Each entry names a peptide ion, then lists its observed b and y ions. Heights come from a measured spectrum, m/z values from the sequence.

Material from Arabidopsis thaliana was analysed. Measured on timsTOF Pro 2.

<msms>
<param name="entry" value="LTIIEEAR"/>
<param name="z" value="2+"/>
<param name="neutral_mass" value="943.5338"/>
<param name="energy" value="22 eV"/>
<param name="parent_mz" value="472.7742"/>
<masses>246.1561 328.2231 375.1987 504.2412 570.3497 617.3253 699.3923 730.4094 831.4570</masses>
<heights>12 17 17 87 13 87 9 100 50</heights>
<ion>"y2" "b3" "y3" "y4" "b5" "y5" "b6" "y6" "y7"</ion>
</msms>

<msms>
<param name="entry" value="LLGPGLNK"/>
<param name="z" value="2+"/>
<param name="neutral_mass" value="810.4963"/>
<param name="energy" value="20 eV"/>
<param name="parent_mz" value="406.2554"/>
<masses>227.1754 431.2613 528.3140 585.3355 698.4196</masses>
<heights>38 11 31 100 22</heights>
<ion>"b2" "y4" "y5" "y6" "y7"</ion>
</msms>

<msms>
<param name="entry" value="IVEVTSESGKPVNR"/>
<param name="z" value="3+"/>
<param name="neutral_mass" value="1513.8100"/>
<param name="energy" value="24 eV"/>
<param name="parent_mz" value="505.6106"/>
<masses>485.2831 537.7805 587.3148 651.8361 670.3995 701.3702 886.4741 973.5061 1074.5538</masses>
<heights>49 60 79 100 39 73 41 97 32</heights>
<ion>"y4" "y10(2+)" "y11(2+)" "y12(2+)" "y6" "y13(2+)" "y8" "y9" "y10"</ion>
</msms>

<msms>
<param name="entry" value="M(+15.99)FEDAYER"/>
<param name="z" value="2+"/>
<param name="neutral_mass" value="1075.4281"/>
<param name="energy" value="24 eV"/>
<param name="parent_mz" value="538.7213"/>
<masses>304.1616 424.1537 467.2249 538.2620 539.1806 653.2889 782.3315 929.4000</masses>
<heights>92 65 15 100 70 26 80 56</heights>
<ion>"y2" "b3" "y3" "y4" "b4" "y5" "y6" "y7"</ion>
</msms>

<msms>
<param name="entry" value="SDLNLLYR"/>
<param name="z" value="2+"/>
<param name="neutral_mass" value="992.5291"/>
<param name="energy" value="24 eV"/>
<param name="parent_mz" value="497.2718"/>
<masses>338.1823 430.1932 451.2664 543.2773 564.3504 678.3933 791.4774 906.5043</masses>
<heights>89 100 64 58 65 78 60 43</heights>
<ion>"y2" "b4" "y3" "b5" "y4" "y5" "y6" "y7"</ion>
</msms>

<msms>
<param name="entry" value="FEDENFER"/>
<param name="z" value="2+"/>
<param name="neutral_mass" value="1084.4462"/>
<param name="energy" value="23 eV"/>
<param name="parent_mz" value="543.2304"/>
<masses>277.1183 392.1452 451.2299 565.2729 694.3155 809.3424 938.3850</masses>
<heights>52 54 51 71 50 78 100</heights>
<ion>"b2" "b3" "y3" "y4" "y5" "y6" "y7"</ion>
</msms>

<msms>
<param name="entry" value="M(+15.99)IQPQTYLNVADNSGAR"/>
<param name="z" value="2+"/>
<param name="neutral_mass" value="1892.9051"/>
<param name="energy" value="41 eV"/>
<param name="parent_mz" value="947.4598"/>
<masses>389.1853 486.2381 504.2525 614.2966 619.2794 690.3165 715.3444 878.4077 903.4279 1016.5120 1275.6401 1505.7343</masses>
<heights>47 85 64 32 82 43 26 34 36 41 66 100</heights>
<ion>"b3" "b4" "y5" "b5" "y6" "y7" "b6" "b7" "y9" "y10" "b11" "y14"</ion>
</msms>

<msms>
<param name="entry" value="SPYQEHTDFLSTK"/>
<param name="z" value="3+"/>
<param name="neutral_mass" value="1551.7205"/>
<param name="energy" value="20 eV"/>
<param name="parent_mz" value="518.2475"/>
<masses>474.7429 479.6987 595.3450 603.2935 605.2566 684.8251 710.3719 733.3515 742.3155 811.4196</masses>
<heights>74 63 15 98 11 100 27 34 40 44</heights>
<ion>"y8(2+)" "b8(2+)" "y5" "y10(2+)" "b5" "y11(2+)" "y6" "y12(2+)" "b6" "y7"</ion>
</msms>

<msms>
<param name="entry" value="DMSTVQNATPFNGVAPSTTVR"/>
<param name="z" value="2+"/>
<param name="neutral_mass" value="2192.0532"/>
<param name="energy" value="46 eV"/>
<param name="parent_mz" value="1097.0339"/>
<masses>375.2350 435.1544 534.2228 563.3148 660.3675 662.2814 731.4046 776.3243 830.4730 847.3615 948.4091</masses>
<heights>79 100 75 83 79 91 21 91 44 61 63</heights>
<ion>"y3" "b4" "b5" "y5" "y6" "b6" "y7" "b7" "y8" "b8" "b9"</ion>
</msms>

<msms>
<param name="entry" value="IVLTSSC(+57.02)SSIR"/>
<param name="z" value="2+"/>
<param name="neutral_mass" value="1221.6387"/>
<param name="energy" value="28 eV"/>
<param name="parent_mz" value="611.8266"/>
<masses>462.2671 514.3235 622.2977 709.3298 796.3618 897.4095 1010.4935</masses>
<heights>57 32 45 54 26 100 46</heights>
<ion>"y4" "b5" "y5" "y6" "y7" "y8" "y9"</ion>
</msms>

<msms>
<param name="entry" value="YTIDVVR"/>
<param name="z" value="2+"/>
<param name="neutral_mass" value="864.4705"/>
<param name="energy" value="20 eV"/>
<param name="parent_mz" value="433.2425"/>
<masses>265.1183 373.2558 488.2827 493.2293 601.3668 702.4145</masses>
<heights>100 28 87 72 58 71</heights>
<ion>"b2" "y3" "y4" "b4" "y5" "y6"</ion>
</msms>